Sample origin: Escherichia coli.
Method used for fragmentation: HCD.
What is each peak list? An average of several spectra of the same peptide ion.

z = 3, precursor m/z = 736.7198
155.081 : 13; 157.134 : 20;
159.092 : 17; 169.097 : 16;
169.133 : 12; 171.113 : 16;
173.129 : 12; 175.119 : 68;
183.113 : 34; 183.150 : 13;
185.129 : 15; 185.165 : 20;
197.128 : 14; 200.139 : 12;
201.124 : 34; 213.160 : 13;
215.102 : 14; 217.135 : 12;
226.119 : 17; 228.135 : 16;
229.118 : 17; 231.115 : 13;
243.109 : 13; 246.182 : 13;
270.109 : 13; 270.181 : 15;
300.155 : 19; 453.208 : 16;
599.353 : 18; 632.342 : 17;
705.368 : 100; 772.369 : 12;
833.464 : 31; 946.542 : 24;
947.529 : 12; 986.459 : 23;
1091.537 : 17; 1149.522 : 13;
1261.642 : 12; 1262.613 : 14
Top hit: DSLHYGVVDYLIKPFQASR
ID confidence: 0.90
Competing matches: nothing close
Chemical formula: C102H154N26O29
Organism: Escherichia coli
Peak annotations: 175.119 = y1, 705.368 = y6, 833.464 = y7, 946.542 = y8, 453.208 = b4, 772.369 = b7, 986.459 = b9, 1149.522 = b10, 1262.613 = b11, 947.529 = y8+i